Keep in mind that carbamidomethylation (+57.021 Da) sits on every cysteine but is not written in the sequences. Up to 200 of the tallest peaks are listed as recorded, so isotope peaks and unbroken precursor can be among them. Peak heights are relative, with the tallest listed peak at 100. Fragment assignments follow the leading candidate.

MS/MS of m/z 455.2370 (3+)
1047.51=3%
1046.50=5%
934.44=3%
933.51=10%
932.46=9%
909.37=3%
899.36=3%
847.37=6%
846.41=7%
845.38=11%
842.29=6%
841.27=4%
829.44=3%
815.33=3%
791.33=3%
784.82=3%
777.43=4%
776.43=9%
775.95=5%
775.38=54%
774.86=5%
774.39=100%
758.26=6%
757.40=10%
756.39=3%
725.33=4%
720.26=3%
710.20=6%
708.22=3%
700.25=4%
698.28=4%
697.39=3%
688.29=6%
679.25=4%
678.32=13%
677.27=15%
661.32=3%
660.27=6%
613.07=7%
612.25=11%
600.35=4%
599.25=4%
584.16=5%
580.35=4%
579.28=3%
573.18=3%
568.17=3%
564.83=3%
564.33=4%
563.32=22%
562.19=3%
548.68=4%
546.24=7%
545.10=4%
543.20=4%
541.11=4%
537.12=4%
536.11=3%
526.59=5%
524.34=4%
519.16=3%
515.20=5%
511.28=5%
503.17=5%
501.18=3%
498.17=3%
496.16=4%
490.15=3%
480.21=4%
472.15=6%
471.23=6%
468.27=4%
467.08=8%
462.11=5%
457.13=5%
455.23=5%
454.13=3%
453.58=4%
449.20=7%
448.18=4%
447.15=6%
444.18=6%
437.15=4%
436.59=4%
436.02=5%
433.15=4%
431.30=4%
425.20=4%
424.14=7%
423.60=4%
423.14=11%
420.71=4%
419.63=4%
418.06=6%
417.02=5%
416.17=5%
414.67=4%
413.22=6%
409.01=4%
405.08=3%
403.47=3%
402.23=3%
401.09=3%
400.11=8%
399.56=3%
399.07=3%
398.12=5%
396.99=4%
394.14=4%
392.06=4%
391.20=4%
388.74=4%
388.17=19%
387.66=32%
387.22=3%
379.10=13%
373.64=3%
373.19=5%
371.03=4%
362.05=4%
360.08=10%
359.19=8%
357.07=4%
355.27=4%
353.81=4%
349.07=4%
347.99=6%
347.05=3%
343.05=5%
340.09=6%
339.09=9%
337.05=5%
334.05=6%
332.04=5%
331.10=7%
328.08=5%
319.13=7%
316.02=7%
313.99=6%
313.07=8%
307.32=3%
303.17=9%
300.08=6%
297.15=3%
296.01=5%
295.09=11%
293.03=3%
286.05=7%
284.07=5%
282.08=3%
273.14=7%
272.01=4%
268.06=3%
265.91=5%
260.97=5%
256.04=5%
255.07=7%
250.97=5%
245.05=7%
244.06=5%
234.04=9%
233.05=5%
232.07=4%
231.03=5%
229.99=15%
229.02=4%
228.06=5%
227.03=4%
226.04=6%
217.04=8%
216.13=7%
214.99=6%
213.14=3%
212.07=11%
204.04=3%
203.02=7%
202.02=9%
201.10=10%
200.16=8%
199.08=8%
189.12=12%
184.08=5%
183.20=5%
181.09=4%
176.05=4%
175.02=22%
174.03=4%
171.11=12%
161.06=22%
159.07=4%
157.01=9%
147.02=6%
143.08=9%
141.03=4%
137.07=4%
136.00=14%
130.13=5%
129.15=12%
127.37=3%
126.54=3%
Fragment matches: 175.02 y1 | 303.17 y2 | 563.32 y4 | 677.27 y5 | 339.09 y5^2 | 774.39 y6 | 387.66 y6^2 | 845.38 y7 | 423.14 y7^2 | 932.46 y8 | 467.08 y8^2 | 1046.50 y9 | 189.12 b2 | 519.16 b5 | 157.01 y1-H2O | 757.40 y6-NH3 | 161.06 a2 | 564.33 y4 isotope | 758.26 y6-NH3 isotope | 846.41 y7 isotope | 1047.51 y9 isotope
Candidate: TSENSAPNFLKR - 99%
Modifications: none
Theoretical neutral mass: 1362.6892 Da
Error: -0.0 ppm
Matched intensity: 25%
Bonds covered: 9 of 11
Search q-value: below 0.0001
Protein match: Tetratricopeptide TPR_2 (Tery_3314, Q10ZA6)
Residues: 262-273
Observed mass: 1362.689 Da
Residues the ladder does not order: T1-S2, F9-L10

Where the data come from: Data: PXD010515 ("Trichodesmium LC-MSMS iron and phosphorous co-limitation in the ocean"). The sample is from Trichodesmium erythraeum IMS101. Experimental condition: strain: IMS101. Cleavage enzyme: trypsin. What were the spectra measured on? Orbitrap Fusion. Fragments were measured at unit resolution, so match them within 0.5 m/z.